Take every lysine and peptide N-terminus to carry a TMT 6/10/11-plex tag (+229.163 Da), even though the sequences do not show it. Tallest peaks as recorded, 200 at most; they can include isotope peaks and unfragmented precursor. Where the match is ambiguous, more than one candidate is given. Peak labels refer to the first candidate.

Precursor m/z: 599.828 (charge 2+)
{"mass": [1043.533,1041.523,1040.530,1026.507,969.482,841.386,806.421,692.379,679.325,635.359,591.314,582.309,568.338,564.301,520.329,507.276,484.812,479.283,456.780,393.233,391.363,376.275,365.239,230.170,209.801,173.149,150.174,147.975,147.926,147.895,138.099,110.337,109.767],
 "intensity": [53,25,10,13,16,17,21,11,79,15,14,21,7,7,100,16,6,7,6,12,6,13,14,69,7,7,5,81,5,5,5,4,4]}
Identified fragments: 376.275 (y1), 520.329 (y3), 635.359 (y4), 692.379 (y5), 806.421 (y6), 393.233 (b1), 507.276 (b2), 564.301 (b3), 679.325 (b4), 365.239 (a1), 479.283 (a2), 591.314 (precursor-NH3^2), 230.170 (whole tag)
Match: YNGN[Deamidated]GSK
Certainty: very high
Other contenders: nothing close
Modified residues: deamidation on N4; Chemical formula: C46[13C]8H85N11[15N]2O17; Calculated monoisotopic mass: 1197.6395 Da; Intensity explained: 55%; Bond coverage: 5 of 6

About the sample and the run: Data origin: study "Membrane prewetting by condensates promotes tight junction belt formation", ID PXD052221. The sample material stems from Canis lupus familiaris. Conditions of this sample: strain: MDCK-II. Cleavage enzyme: trypsin. Note that the instrument was Orbitrap Fusion Lumos.